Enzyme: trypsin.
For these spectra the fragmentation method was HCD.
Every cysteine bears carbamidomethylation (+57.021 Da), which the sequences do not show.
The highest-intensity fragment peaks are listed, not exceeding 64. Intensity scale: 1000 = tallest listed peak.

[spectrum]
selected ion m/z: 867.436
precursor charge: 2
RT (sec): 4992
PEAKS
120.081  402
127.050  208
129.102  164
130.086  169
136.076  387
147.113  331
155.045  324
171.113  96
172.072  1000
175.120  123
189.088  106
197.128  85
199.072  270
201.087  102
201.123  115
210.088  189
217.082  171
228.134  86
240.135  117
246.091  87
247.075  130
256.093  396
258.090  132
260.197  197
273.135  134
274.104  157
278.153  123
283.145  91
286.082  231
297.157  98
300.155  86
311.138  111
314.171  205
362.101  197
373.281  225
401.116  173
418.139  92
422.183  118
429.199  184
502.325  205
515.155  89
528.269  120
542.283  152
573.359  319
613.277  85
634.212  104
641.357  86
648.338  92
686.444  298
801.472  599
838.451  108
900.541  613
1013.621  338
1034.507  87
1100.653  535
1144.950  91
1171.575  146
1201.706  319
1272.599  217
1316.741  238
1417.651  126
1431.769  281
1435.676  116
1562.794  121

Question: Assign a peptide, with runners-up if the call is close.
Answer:
* GNMDDTSLVDLAELLK (almost certain, 99%)

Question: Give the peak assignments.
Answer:
- 129.102: y1-H2O
- 130.086: y1-NH3
- 147.113: y1
- 155.045: b2-NH3
- 172.072: b2
- 189.088: TS internal
- 199.072: DT-H2O internal
- 201.087: AE internal
- 201.123: SL internal
- 217.082: DT internal
- 246.091: NM internal
- 247.075: MD internal
- 260.197: y2
- 286.082: b3-NH3
- 300.155: DLA internal
- 314.171: LAE internal
- 362.101: MDD internal
- 373.281: y3
- 401.116: b4-NH3
- 418.139: b4
- 429.199: DLAE internal
- 502.325: y4
- 515.155: b5-H2O
- 573.359: y5
- 634.212: b6
- 686.444: y6
- 801.472: y7
- 900.541: y8
- 1013.621: y9
- 1100.653: y10
- 1201.706: y11
- 1316.741: y12
- 1431.769: y13
- 1562.794: y14

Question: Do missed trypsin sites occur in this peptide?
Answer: Count: 0.

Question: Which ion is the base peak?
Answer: m/z 172.072: b2, the first 2 residues (GN), charge 1+.